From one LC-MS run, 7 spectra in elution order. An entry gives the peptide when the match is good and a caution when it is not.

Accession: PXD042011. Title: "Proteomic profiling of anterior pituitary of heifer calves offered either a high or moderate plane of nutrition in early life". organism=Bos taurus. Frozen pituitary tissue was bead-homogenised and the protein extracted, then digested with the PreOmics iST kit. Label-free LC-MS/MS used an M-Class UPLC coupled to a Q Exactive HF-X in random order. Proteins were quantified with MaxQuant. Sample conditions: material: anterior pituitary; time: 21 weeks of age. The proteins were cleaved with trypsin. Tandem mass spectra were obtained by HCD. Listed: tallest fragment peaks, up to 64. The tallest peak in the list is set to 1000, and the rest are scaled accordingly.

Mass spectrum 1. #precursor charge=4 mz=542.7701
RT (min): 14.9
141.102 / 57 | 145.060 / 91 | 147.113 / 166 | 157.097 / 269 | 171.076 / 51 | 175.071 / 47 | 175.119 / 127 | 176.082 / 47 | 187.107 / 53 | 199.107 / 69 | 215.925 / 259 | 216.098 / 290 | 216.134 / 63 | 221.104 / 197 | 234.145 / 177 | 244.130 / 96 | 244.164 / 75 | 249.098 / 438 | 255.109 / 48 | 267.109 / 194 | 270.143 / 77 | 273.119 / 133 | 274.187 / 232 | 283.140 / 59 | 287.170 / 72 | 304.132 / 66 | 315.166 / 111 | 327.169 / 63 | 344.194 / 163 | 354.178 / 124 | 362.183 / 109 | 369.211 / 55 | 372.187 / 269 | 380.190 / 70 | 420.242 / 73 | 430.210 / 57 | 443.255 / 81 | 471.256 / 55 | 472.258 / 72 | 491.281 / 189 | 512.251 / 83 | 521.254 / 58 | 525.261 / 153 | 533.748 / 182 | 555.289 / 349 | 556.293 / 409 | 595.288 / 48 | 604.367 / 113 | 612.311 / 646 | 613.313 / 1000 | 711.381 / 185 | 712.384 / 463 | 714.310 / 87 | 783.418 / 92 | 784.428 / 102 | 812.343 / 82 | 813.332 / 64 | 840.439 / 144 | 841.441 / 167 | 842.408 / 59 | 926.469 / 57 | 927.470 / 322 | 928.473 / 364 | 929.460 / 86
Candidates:
1. EHLSQHSSQETDK[+57.0215]LASVSK (0.15)
2. EHLSQH[+57.0215]SSQETDKLASVSK (0.15)
3. something unlisted (0.70)
Too few site-determining ions to place the modification firmly.
Marked peaks (top candidate):
141.102 / 57 (unassigned) | 145.060 / 91 (unassigned) | 147.113 / 166 (y1) | 157.097 / 269 (unassigned) | 171.076 / 51 (unassigned) | 175.071 / 47 (unassigned) | 175.119 / 127 (unassigned) | 176.082 / 47 (unassigned) | 187.107 / 53 (unassigned) | 199.107 / 69 (unassigned) | 215.925 / 259 (unassigned) | 216.098 / 290 (unassigned) | 216.134 / 63 (y2-H2O) | 221.104 / 197 (unassigned) | 234.145 / 177 (y2) | 244.130 / 96 (unassigned) | 244.164 / 75 (unassigned) | 249.098 / 438 (b2-H2O) | 255.109 / 48 (unassigned) | 267.109 / 194 (b2) | 270.143 / 77 (unassigned) | 273.119 / 133 (unassigned) | 274.187 / 232 (unassigned) | 283.140 / 59 (unassigned) | 287.170 / 72 (unassigned) | 304.132 / 66 (unassigned) | 315.166 / 111 (unassigned) | 327.169 / 63 (unassigned) | 344.194 / 163 (unassigned) | 354.178 / 124 (unassigned) | 362.183 / 109 (b3-H2O) | 369.211 / 55 (unassigned) | 372.187 / 269 (unassigned) | 380.190 / 70 (b3) | 420.242 / 73 (y4) | 430.210 / 57 (unassigned) | 443.255 / 81 (unassigned) | 471.256 / 55 (unassigned) | 472.258 / 72 (unassigned) | 491.281 / 189 (y5) | 512.251 / 83 (unassigned) | 521.254 / 58 (unassigned) | 525.261 / 153 (y14+++) | 533.748 / 182 (unassigned) | 555.289 / 349 (unassigned) | 556.293 / 409 (unassigned) | 595.288 / 48 (b5) | 604.367 / 113 (y6) | 612.311 / 646 (unassigned) | 613.313 / 1000 (unassigned) | 711.381 / 185 (unassigned) | 712.384 / 463 (unassigned) | 714.310 / 87 (unassigned) | 783.418 / 92 (unassigned) | 784.428 / 102 (unassigned) | 812.343 / 82 (unassigned) | 813.332 / 64 (unassigned) | 840.439 / 144 (unassigned) | 841.441 / 167 (unassigned) | 842.408 / 59 (y15-H2O++) | 926.469 / 57 (unassigned) | 927.470 / 322 (unassigned) | 928.473 / 364 (unassigned) | 929.460 / 86 (unassigned)

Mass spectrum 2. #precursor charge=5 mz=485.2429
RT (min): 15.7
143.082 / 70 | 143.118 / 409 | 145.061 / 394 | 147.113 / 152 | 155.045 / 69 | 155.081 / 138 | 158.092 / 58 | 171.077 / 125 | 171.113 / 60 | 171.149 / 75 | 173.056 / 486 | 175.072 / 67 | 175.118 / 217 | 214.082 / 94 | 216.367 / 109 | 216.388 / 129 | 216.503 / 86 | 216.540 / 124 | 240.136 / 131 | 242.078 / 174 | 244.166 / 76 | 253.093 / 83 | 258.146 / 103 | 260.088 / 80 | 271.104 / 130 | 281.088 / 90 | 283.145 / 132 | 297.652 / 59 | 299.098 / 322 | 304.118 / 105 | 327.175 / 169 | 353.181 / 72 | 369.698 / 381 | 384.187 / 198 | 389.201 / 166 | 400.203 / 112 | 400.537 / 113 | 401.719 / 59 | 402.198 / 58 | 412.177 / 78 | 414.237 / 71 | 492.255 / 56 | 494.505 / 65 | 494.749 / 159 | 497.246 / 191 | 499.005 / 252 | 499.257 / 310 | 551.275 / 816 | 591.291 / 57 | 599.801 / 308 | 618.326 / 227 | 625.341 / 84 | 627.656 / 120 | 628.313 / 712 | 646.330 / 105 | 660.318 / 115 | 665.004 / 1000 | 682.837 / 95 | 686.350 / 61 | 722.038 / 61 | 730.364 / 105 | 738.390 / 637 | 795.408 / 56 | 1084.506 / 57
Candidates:
1. GDSGLP[+15.9949]GRP[+15.9949]GP[+15.9949]KGPP[+15.9949]GERGPP[+15.9949]GFR (0.35)
2. something unlisted (0.65)
Marked peaks:
143.082 / 70 (int(P[+15.9949]G-CO)) | 143.118 / 409 (int(GL-CO)) | 145.061 / 394 (a2) | 147.113 / 152 (unassigned) | 155.045 / 69 (b2-H2O) | 155.081 / 138 (int(GP)) | 158.092 / 58 (y1-NH3) | 171.077 / 125 (int(P[+15.9949]G)) | 171.113 / 60 (int(GL)) | 171.149 / 75 (unassigned) | 173.056 / 486 (b2) | 175.072 / 67 (unassigned) | 175.118 / 217 (y1) | 214.082 / 94 (unassigned) | 216.367 / 109 (unassigned) | 216.388 / 129 (unassigned) | 216.503 / 86 (unassigned) | 216.540 / 124 (unassigned) | 240.136 / 131 (int(SGL-H2O)) | 242.078 / 174 (b3-H2O) | 244.166 / 76 (unassigned) | 253.093 / 83 (unassigned) | 258.146 / 103 (int(SGL)) | 260.088 / 80 (b3) | 271.104 / 130 (unassigned) | 281.088 / 90 (unassigned) | 283.145 / 132 (unassigned) | 297.652 / 59 (unassigned) | 299.098 / 322 (b4-H2O) | 304.118 / 105 (unassigned) | 327.175 / 169 (int(P[+15.9949]GR)) | 353.181 / 72 (unassigned) | 369.698 / 381 (unassigned) | 384.187 / 198 (unassigned) | 389.201 / 166 (unassigned) | 400.203 / 112 (y11+++) | 400.537 / 113 (y11+++ isotope) | 401.719 / 59 (y7++) | 402.198 / 58 (unassigned) | 412.177 / 78 (b5-H2O) | 414.237 / 71 (unassigned) | 492.255 / 56 (y4) | 494.505 / 65 (unassigned) | 494.749 / 159 (y9++) | 497.246 / 191 (int(P[+15.9949]GRP[+15.9949]G)) | 499.005 / 252 (unassigned) | 499.257 / 310 (unassigned) | 551.275 / 816 (y10++) | 591.291 / 57 (y11-NH3++) | 599.801 / 308 (y11++) | 618.326 / 227 (unassigned) | 625.341 / 84 (unassigned) | 627.656 / 120 (unassigned) | 628.313 / 712 (y12++) | 646.330 / 105 (y6) | 660.318 / 115 (unassigned) | 665.004 / 1000 (y19+++) | 682.837 / 95 (unassigned) | 686.350 / 61 (unassigned) | 722.038 / 61 (unassigned) | 730.364 / 105 (unassigned) | 738.390 / 637 (unassigned) | 795.408 / 56 (unassigned) | 1084.506 / 57 (y10-NH3)

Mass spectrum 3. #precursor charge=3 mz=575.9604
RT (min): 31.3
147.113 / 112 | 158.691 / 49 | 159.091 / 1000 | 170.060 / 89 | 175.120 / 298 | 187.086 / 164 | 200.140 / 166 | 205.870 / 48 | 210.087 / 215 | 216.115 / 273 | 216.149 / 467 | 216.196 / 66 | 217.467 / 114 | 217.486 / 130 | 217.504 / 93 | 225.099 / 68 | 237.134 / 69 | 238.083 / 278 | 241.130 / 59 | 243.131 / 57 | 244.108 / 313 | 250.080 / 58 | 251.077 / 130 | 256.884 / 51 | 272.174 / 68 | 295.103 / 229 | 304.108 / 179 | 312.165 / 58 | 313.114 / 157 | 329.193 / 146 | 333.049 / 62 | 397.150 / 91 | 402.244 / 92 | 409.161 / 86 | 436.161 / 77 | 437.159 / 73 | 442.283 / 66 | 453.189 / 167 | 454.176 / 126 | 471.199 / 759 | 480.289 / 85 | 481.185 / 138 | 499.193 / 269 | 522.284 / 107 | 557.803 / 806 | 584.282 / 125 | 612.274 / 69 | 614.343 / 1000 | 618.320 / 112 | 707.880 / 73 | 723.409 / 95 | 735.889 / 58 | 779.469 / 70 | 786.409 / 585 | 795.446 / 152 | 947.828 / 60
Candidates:
1. D[-18.0106]GTGWIATRPASEQVR (0.45)
2. DGT[-18.0106]GWIATRPASEQVR (0.45)
Too few site-determining ions to place the modification firmly.
Marked peaks (top candidate):
147.113 / 112 (unassigned) | 158.691 / 49 (unassigned) | 159.091 / 1000 (W immonium) | 170.060 / 89 (unassigned) | 175.120 / 298 (y1) | 187.086 / 164 (unassigned) | 200.140 / 166 (unassigned) | 205.870 / 48 (unassigned) | 210.087 / 215 (unassigned) | 216.115 / 273 (unassigned) | 216.149 / 467 (unassigned) | 216.196 / 66 (unassigned) | 217.467 / 114 (unassigned) | 217.486 / 130 (unassigned) | 217.504 / 93 (unassigned) | 225.099 / 68 (unassigned) | 237.134 / 69 (unassigned) | 238.083 / 278 (b3-H2O) | 241.130 / 59 (unassigned) | 243.131 / 57 (unassigned) | 244.108 / 313 (int(GW)) | 250.080 / 58 (unassigned) | 251.077 / 130 (unassigned) | 256.884 / 51 (unassigned) | 272.174 / 68 (unassigned) | 295.103 / 229 (b4-H2O) | 304.108 / 179 (unassigned) | 312.165 / 58 (unassigned) | 313.114 / 157 (b4) | 329.193 / 146 (int(ATR)) | 333.049 / 62 (unassigned) | 397.150 / 91 (unassigned) | 402.244 / 92 (y3) | 409.161 / 86 (unassigned) | 436.161 / 77 (unassigned) | 437.159 / 73 (unassigned) | 442.283 / 66 (unassigned) | 453.189 / 167 (unassigned) | 454.176 / 126 (unassigned) | 471.199 / 759 (a5) | 480.289 / 85 (unassigned) | 481.185 / 138 (b5-H2O) | 499.193 / 269 (b5) | 522.284 / 107 (y9++) | 557.803 / 806 (y10++) | 584.282 / 125 (a6) | 612.274 / 69 (b6) | 614.343 / 1000 (y11++) | 618.320 / 112 (y5) | 707.880 / 73 (unassigned) | 723.409 / 95 (unassigned) | 735.889 / 58 (y13++) | 779.469 / 70 (unassigned) | 786.409 / 585 (y7) | 795.446 / 152 (unassigned) | 947.828 / 60 (unassigned)

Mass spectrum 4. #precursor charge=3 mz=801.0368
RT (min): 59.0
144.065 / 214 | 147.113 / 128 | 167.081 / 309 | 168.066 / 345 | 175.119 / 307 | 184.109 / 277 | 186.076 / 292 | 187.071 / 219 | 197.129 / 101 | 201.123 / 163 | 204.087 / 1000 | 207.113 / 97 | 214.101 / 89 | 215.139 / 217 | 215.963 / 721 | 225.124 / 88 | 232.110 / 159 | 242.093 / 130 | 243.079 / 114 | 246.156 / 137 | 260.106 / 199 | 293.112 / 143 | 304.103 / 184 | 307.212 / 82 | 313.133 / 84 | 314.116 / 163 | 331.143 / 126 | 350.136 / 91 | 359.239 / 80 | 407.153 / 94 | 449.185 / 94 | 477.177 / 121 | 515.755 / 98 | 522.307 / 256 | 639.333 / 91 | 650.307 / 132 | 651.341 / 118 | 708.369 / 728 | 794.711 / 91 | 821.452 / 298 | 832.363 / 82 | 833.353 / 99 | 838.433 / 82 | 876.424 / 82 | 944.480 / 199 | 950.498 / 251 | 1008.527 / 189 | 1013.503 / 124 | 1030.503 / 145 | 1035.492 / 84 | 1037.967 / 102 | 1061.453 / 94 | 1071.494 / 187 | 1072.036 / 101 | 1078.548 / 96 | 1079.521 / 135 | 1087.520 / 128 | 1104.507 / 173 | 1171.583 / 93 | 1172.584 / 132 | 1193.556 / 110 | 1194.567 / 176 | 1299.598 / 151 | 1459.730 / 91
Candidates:
1. QMAYENLNDKDQ[+0.9840]ELGEYLAR (0.60)
2. QMAYENLN[+0.9840]DKDQELGEYLAR (0.30)
Too few site-determining ions to place the modification firmly.
Marked peaks (top candidate):
144.065 / 214 (unassigned) | 147.113 / 128 (unassigned) | 167.081 / 309 (unassigned) | 168.066 / 345 (unassigned) | 175.119 / 307 (y1) | 184.109 / 277 (unassigned) | 186.076 / 292 (unassigned) | 187.071 / 219 (unassigned) | 197.129 / 101 (unassigned) | 201.123 / 163 (unassigned) | 204.087 / 1000 (unassigned) | 207.113 / 97 (unassigned) | 214.101 / 89 (unassigned) | 215.139 / 217 (unassigned) | 215.963 / 721 (unassigned) | 225.124 / 88 (unassigned) | 232.110 / 159 (a2) | 242.093 / 130 (b2-H2O) | 243.079 / 114 (b2-NH3) | 246.156 / 137 (y2) | 260.106 / 199 (b2) | 293.112 / 143 (unassigned) | 304.103 / 184 (unassigned) | 307.212 / 82 (unassigned) | 313.133 / 84 (b3-H2O) | 314.116 / 163 (b3-NH3) | 331.143 / 126 (b3) | 350.136 / 91 (int(GEY)) | 359.239 / 80 (y3) | 407.153 / 94 (int(YEN)) | 449.185 / 94 (unassigned) | 477.177 / 121 (b4-NH3) | 515.755 / 98 (unassigned) | 522.307 / 256 (y4) | 639.333 / 91 (unassigned) | 650.307 / 132 (unassigned) | 651.341 / 118 (y5) | 708.369 / 728 (y6) | 794.711 / 91 (unassigned) | 821.452 / 298 (y7) | 832.363 / 82 (b7-H2O) | 833.353 / 99 (b7-NH3) | 838.433 / 82 (unassigned) | 876.424 / 82 (unassigned) | 944.480 / 199 (unassigned) | 950.498 / 251 (y8) | 1008.527 / 189 (unassigned) | 1013.503 / 124 (unassigned) | 1030.503 / 145 (unassigned) | 1035.492 / 84 (unassigned) | 1037.967 / 102 (unassigned) | 1061.453 / 94 (unassigned) | 1071.494 / 187 (y18++) | 1072.036 / 101 (unassigned) | 1078.548 / 96 (unassigned) | 1079.521 / 135 (y9) | 1087.520 / 128 (unassigned) | 1104.507 / 173 (unassigned) | 1171.583 / 93 (unassigned) | 1172.584 / 132 (unassigned) | 1193.556 / 110 (unassigned) | 1194.567 / 176 (y10) | 1299.598 / 151 (unassigned) | 1459.730 / 91 (unassigned)

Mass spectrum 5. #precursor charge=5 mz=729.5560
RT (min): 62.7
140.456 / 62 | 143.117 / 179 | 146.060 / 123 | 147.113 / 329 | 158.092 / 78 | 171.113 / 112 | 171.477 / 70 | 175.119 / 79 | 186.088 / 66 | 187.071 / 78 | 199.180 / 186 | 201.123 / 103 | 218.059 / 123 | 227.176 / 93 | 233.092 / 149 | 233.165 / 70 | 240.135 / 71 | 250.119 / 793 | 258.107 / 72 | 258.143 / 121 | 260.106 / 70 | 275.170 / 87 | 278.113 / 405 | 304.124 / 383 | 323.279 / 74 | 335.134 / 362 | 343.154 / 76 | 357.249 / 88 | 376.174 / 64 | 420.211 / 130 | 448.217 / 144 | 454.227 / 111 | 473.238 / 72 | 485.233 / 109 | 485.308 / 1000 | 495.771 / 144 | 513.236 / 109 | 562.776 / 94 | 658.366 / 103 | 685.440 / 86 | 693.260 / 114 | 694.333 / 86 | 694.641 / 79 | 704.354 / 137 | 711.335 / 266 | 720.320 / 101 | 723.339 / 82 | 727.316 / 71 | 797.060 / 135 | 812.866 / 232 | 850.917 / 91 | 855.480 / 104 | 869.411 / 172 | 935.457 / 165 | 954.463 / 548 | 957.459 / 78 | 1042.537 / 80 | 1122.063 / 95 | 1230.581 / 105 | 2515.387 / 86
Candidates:
1. KSGAETHQEGVEFSVENLHEVQTDFSRDPLQK at M+2 (0.80)
2. KSGAETHQEGVEFSVENLHEVQ[+0.9840]TDFSRDPLQK at M+1 (0.05)
3. something unlisted (0.15)
Deamidation and a 13C precursor both add about 1 Da.
Marked peaks (top candidate):
140.456 / 62 (unassigned) | 143.117 / 179 (unassigned) | 146.060 / 123 (unassigned) | 147.113 / 329 (y1) | 158.092 / 78 (unassigned) | 171.113 / 112 (unassigned) | 171.477 / 70 (unassigned) | 175.119 / 79 (unassigned) | 186.088 / 66 (unassigned) | 187.071 / 78 (unassigned) | 199.180 / 186 (unassigned) | 201.123 / 103 (unassigned) | 218.059 / 123 (unassigned) | 227.176 / 93 (unassigned) | 233.092 / 149 (unassigned) | 233.165 / 70 (unassigned) | 240.135 / 71 (unassigned) | 250.119 / 793 (unassigned) | 258.107 / 72 (int(GAE)) | 258.143 / 121 (y2-NH3) | 260.106 / 70 (unassigned) | 275.170 / 87 (y2) | 278.113 / 405 (unassigned) | 304.124 / 383 (unassigned) | 323.279 / 74 (unassigned) | 335.134 / 362 (unassigned) | 343.154 / 76 (unassigned) | 357.249 / 88 (unassigned) | 376.174 / 64 (unassigned) | 420.211 / 130 (b8++) | 448.217 / 144 (unassigned) | 454.227 / 111 (int(DPLQ)) | 473.238 / 72 (b5) | 485.233 / 109 (unassigned) | 485.308 / 1000 (y4) | 495.771 / 144 (y8++) | 513.236 / 109 (b10++) | 562.776 / 94 (b11++) | 658.366 / 103 (unassigned) | 685.440 / 86 (unassigned) | 693.260 / 114 (unassigned) | 694.333 / 86 (unassigned) | 694.641 / 79 (unassigned) | 704.354 / 137 (unassigned) | 711.335 / 266 (b7) | 720.320 / 101 (unassigned) | 723.339 / 82 (unassigned) | 727.316 / 71 (unassigned) | 797.060 / 135 (y20+++) | 812.866 / 232 (unassigned) | 850.917 / 91 (unassigned) | 855.480 / 104 (unassigned) | 869.411 / 172 (unassigned) | 935.457 / 165 (unassigned) | 954.463 / 548 (unassigned) | 957.459 / 78 (unassigned) | 1042.537 / 80 (unassigned) | 1122.063 / 95 (unassigned) | 1230.581 / 105 (unassigned) | 2515.387 / 86 (unassigned)

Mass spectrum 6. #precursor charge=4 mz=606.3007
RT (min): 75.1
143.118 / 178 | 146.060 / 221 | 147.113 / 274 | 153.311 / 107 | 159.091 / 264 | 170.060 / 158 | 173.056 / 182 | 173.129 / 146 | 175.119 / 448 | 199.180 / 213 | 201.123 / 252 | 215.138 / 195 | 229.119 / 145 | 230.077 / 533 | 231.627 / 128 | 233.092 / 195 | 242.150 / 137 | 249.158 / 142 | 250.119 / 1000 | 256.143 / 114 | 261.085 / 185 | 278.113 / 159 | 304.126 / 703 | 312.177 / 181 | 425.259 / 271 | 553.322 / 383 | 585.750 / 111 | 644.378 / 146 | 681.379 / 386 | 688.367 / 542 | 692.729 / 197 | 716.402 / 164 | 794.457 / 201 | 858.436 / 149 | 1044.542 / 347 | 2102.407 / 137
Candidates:
1. NYWEDN[+0.9840]KNSLISYIQQIHR (0.45)
2. NYWEDNKN[+0.9840]SLISYIQQIHR (0.40)
Marked peaks (top candidate):
143.118 / 178 (unassigned) | 146.060 / 221 (unassigned) | 147.113 / 274 (unassigned) | 153.311 / 107 (unassigned) | 159.091 / 264 (W immonium) | 170.060 / 158 (unassigned) | 173.056 / 182 (unassigned) | 173.129 / 146 (int(SL-CO)) | 175.119 / 448 (y1) | 199.180 / 213 (unassigned) | 201.123 / 252 (int(SL)) | 215.138 / 195 (unassigned) | 229.119 / 145 (unassigned) | 230.077 / 533 (unassigned) | 231.627 / 128 (unassigned) | 233.092 / 195 (unassigned) | 242.150 / 137 (int(IQ)) | 249.158 / 142 (unassigned) | 250.119 / 1000 (a2) | 256.143 / 114 (unassigned) | 261.085 / 185 (b2-NH3) | 278.113 / 159 (b2) | 304.126 / 703 (unassigned) | 312.177 / 181 (y2) | 425.259 / 271 (y3) | 553.322 / 383 (y4) | 585.750 / 111 (unassigned) | 644.378 / 146 (unassigned) | 681.379 / 386 (y5) | 688.367 / 542 (unassigned) | 692.729 / 197 (unassigned) | 716.402 / 164 (unassigned) | 794.457 / 201 (y6) | 858.436 / 149 (unassigned) | 1044.542 / 347 (y8) | 2102.407 / 137 (unassigned)

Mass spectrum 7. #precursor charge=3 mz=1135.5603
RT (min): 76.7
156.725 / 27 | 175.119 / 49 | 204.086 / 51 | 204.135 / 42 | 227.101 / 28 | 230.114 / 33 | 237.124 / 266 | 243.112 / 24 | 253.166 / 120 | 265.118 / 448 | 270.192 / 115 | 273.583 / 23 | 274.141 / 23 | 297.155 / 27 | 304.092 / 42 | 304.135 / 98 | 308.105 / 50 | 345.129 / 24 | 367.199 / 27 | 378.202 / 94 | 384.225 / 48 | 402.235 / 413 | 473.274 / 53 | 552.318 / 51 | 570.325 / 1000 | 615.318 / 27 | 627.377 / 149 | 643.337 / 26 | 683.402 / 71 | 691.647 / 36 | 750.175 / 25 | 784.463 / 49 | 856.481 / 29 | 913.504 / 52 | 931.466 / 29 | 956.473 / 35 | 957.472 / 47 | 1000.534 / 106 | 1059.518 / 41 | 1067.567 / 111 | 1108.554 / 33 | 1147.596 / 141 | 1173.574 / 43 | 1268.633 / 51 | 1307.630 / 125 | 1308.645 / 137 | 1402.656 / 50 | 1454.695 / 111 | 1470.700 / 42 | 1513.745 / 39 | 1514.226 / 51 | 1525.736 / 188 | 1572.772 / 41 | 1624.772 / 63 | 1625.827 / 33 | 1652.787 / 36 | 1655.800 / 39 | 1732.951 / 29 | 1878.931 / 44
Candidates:
1. TYIPEGQRYSIQNTQVAFC[+57.0215]FSETIPAPTGK at M+1 (0.98)
Modified residues: carbamidomethylation on C19
Molecular formula: C152H231N39O48S
Calculated mass: 3402.6554 Da
Share of listed intensity explained: 69%
Marked peaks:
156.725 / 27 (unassigned) | 175.119 / 49 (unassigned) | 204.086 / 51 (unassigned) | 204.135 / 42 (y2) | 227.101 / 28 (int(PE)) | 230.114 / 33 (int(TQ)) | 237.124 / 266 (a2) | 243.112 / 24 (unassigned) | 253.166 / 120 (unassigned) | 265.118 / 448 (b2) | 270.192 / 115 (unassigned) | 273.583 / 23 (unassigned) | 274.141 / 23 (unassigned) | 297.155 / 27 (unassigned) | 304.092 / 42 (unassigned) | 304.135 / 98 (unassigned) | 308.105 / 50 (int(FC[+57.0215])) | 345.129 / 24 (unassigned) | 367.199 / 27 (int(PAPT)) | 378.202 / 94 (b3) | 384.225 / 48 (y4-H2O) | 402.235 / 413 (y4) | 473.274 / 53 (y5) | 552.318 / 51 (y6-H2O) | 570.325 / 1000 (y6) | 615.318 / 27 (unassigned) | 627.377 / 149 (unassigned) | 643.337 / 26 (unassigned) | 683.402 / 71 (y7) | 691.647 / 36 (unassigned) | 750.175 / 25 (unassigned) | 784.463 / 49 (y8) | 856.481 / 29 (unassigned) | 913.504 / 52 (y9) | 931.466 / 29 (b16-NH3++) | 956.473 / 35 (unassigned) | 957.472 / 47 (unassigned) | 1000.534 / 106 (y10) | 1059.518 / 41 (unassigned) | 1067.567 / 111 (unassigned) | 1108.554 / 33 (b9) | 1147.596 / 141 (y11) | 1173.574 / 43 (unassigned) | 1268.633 / 51 (unassigned) | 1307.630 / 125 (y12) | 1308.645 / 137 (b11) | 1402.656 / 50 (unassigned) | 1454.695 / 111 (y13) | 1470.700 / 42 (unassigned) | 1513.745 / 39 (y27++) | 1514.226 / 51 (unassigned) | 1525.736 / 188 (y14) | 1572.772 / 41 (unassigned) | 1624.772 / 63 (unassigned) | 1625.827 / 33 (unassigned) | 1652.787 / 36 (unassigned) | 1655.800 / 39 (unassigned) | 1732.951 / 29 (unassigned) | 1878.931 / 44 (b16)